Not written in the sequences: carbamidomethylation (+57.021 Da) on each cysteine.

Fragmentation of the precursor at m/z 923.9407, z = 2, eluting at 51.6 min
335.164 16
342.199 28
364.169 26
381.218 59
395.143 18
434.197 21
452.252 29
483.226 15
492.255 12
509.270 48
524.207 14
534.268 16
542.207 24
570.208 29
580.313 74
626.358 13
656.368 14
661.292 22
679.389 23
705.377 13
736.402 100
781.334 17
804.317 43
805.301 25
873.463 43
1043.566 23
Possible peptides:
  FSFCFDGLHGVAGAYAK (0.99)
Molecular formula: C86H119N21O23S; Theoretical neutral mass: 1845.8508 Da; Bonds covered: 9 of 16; Precursor neutral mass: 1845.867 Da
Fragment assignments: y3 381.22; y4 452.25; y5 509.27; y6 580.31; y7 679.39; y8 736.40; y9 873.46; y11 1043.57; b4 542.21; b6 804.32; y5-NH3 492.26; b3-H2O 364.17; b4-H2O 524.21; SFC internal 395.14; FCFD internal 570.21

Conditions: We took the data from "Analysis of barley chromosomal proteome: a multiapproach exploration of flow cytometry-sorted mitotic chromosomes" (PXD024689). Species of origin: Hordeum vulgare. Sample conditions: strain: Morex. The digesting enzyme was trypsin. Instrument used: maXis.